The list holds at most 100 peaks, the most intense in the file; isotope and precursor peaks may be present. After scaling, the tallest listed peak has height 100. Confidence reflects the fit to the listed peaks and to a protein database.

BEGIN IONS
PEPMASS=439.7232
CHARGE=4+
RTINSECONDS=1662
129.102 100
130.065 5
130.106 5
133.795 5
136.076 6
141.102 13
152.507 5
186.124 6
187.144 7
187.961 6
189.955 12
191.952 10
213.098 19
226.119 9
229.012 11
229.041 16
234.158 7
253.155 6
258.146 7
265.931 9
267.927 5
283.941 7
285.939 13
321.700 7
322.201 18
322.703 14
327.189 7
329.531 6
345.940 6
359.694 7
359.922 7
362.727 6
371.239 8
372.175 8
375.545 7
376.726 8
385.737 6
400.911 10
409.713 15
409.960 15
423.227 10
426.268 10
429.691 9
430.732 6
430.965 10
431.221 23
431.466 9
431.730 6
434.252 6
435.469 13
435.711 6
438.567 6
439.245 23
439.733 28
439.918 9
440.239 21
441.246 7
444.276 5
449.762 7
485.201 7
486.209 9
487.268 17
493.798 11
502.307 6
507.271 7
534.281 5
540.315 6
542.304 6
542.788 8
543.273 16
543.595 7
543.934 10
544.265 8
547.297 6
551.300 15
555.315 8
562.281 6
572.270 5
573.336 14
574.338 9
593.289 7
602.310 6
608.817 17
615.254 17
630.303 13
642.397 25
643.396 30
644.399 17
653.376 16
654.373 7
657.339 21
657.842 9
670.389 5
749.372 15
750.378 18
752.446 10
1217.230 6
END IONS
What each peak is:
- 186.124: b(2)
- 213.098: y(2)
- 327.189: b(7)-NH3^2
- 372.175: y(6)^2
- 376.726: b(8)-NH3^2
- 429.691: y(7)^2
- 435.469: precursor-NH3^4
- 449.762: b(9)^2
- 485.201: y(8)-H2O^2
- 486.209: y(4)
- 507.271: b(10)^2
- 543.273: y(15)^3
- 615.254: y(5)
- 653.376: b(7)-NH3
- 654.373: b(7)-NH3 iso1
- 670.389: b(7)
- 752.446: b(8)-NH3
ID: KGRGITGVEDKESWHG - 99%
Modifications: none
Chemical formula: C75H118N24O25
Share of listed intensity explained: 16%
Bond coverage: 8 of 15
Protein: Transketolase (TKT, P29401)
Position in protein: 244-259
Species: Homo sapiens

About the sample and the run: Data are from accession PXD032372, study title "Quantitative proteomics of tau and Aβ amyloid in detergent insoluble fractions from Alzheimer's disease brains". The material is from Homo sapiens. Sample conditions: material: frontal cortex; clinical group: Alzheimer's disease. The digest was prepared with Lys-N. Instrument = Orbitrap Eclipse; fragmentation = HCD.